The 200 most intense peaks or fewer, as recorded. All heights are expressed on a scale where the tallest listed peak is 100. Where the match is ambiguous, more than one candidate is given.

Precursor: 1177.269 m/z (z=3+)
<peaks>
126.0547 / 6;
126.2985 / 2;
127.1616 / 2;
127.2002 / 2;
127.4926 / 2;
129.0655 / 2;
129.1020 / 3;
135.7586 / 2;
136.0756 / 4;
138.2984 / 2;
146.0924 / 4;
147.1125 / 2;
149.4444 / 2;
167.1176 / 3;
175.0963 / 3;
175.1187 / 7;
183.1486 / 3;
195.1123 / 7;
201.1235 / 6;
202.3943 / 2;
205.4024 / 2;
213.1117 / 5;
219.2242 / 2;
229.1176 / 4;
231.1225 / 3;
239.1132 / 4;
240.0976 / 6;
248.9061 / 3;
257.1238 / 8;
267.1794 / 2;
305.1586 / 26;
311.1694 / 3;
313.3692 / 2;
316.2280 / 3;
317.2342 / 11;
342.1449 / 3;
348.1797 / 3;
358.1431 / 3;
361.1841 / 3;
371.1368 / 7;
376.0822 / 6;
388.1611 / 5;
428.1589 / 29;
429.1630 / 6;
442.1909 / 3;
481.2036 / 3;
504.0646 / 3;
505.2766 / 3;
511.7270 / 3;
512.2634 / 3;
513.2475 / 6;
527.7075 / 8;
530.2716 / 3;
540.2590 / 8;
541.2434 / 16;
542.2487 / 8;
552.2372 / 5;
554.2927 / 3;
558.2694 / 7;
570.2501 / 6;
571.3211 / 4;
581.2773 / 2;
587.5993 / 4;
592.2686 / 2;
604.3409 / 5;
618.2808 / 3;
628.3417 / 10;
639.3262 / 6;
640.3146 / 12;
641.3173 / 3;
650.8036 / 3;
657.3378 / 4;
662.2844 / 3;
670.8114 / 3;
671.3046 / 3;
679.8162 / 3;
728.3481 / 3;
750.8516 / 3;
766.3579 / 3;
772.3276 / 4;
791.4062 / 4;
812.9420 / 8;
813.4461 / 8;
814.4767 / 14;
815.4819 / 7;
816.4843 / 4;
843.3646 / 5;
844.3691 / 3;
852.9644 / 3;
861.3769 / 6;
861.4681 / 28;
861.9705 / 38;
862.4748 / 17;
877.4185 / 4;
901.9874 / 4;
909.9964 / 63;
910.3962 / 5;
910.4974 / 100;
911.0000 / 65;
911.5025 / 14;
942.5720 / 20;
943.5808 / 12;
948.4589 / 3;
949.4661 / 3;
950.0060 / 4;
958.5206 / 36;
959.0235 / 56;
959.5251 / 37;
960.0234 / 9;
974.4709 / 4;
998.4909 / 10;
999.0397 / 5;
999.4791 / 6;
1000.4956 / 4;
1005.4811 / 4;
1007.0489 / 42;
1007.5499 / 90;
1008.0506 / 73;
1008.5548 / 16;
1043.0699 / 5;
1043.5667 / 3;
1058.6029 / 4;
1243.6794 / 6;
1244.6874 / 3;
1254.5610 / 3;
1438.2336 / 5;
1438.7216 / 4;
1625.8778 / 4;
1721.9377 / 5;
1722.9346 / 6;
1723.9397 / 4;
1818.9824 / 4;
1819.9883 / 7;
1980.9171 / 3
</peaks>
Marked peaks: 175.1187 y1 +R, 604.3409 y5, 814.4767 y7 +PI, 942.5720 y8 +K, 1243.6794 y10 +WD, 812.9420 y14^2+, 1721.9377 y15 +P, 861.4681 y15^2+, 1818.9824 y16 +P, 909.9964 y16^2+, 958.5206 y17^2+ +P, 1007.0489 y18^2+ +P, 257.1238 b2 +QQ, 388.1611 b3 +M, 558.2694 b5 +GL, 657.3378 b6 +V, 948.4589 b9 +SGF, 1005.4811 b10 +G, 950.0060 y17-NH3^2+, 239.1132 b2-H2O, 240.0976 b2-NH3, 371.1368 b3-NH3, 428.1589 b4-NH3, 540.2590 b5-H2O, 541.2434 b5-NH3, 639.3262 b6-H2O, 640.3146 b6-NH3, 530.2716 a5, 311.1694 int(PVN), 442.1909 int(PDTGA), 505.2766 int(PPPVN), 429.1630 b4-NH3 isotope, 542.2487 b5-NH3 isotope, 641.3173 b6-NH3 isotope, 813.4461 y14^2+ isotope, 815.4819 y7 isotope, 816.4843 y7 2nd isotope, 861.9705 y15^2+ isotope, 862.4748 y15^2+ 2nd isotope, 910.4974 y16^2+ isotope, 911.0000 y16^2+ 2nd isotope, 911.5025 y16^2+ 3rd isotope, 943.5808 y8 isotope, 949.4661 b9 isotope, 959.0235 y17^2+ isotope, 959.5251 y17^2+ 2nd isotope, 960.0234 y17^2+ 3rd isotope, 1007.5499 y18^2+ isotope, 1008.0506 y18^2+ 2nd isotope, 1008.5548 y18^2+ 3rd isotope, 1244.6874 y10 isotope, 1722.9346 y15 isotope, 1723.9397 y15 2nd isotope, 1819.9883 y16 isotope
Peptide: QQMGLVSGFGPDTGAAPPPPPVNAWDKPISQTLR (90%)
Molecular formula: C158H245N43O47S
Measured neutral mass: 3528.785 Da
Stretches of unproven order: G4-L5, S7-F9, P11-A16, P21-A24, W25-D26, P28-I29, S30-L33

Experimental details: The enzyme used for digestion was trypsin. The instrument used was Orbitrap Fusion.